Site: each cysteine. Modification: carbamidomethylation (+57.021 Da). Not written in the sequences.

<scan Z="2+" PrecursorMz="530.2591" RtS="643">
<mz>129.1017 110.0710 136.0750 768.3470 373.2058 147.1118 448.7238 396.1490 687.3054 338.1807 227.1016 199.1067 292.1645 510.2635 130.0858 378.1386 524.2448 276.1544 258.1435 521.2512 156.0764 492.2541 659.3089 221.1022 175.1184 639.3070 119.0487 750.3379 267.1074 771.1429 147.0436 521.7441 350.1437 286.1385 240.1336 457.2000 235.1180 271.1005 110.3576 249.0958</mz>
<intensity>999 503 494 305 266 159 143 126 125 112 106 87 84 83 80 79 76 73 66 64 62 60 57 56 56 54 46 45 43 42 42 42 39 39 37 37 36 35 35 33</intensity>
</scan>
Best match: YKEEHPEK [99%]
Modifications: none
Calculated mass: 1058.5033 Da
Mass error: +0.4 ppm
Fragment ions: 110.0710 (imm H), 129.1017 (y1-H2O), 130.0858 (y1-NH3), 136.0750 (imm Y), 147.1118 (y1), 199.1067 (int. PE-CO), 227.1016 (int. PE), 235.1180 (int. HP), 249.0958 (int. EH-H2O), 258.1435 (y2-H2O), 267.1074 (int. EH), 276.1544 (y2), 292.1645 (b2), 373.2058 (y3), 378.1386 (int. EEH-H2O), 396.1490 (int. EEH), 448.7238 (y7²⁺), 457.2000 (b7²⁺), 492.2541 (y4-H2O), 510.2635 (y4), 521.2512 (precursor-H2O²⁺), 521.7441 (precursor-NH3²⁺), 524.2448 (int. KEEH), 639.3070 (y5), 659.3089 (a5), 687.3054 (b5), 750.3379 (y6-H2O), 768.3470 (y6)

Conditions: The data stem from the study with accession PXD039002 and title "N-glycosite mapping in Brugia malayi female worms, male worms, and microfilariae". The sample was prepared from Brugia malayi. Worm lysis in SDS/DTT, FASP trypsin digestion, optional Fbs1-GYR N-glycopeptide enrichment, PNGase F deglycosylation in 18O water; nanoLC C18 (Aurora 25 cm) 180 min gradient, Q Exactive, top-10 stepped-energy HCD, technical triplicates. Recorded for this sample: material: whole worms; time: adult male; treatment: PNGase F deglycosylation in 18O water; extract: total tryptic peptides (no enrichment). The digesting enzyme was trypsin. The data come from Q Exactive.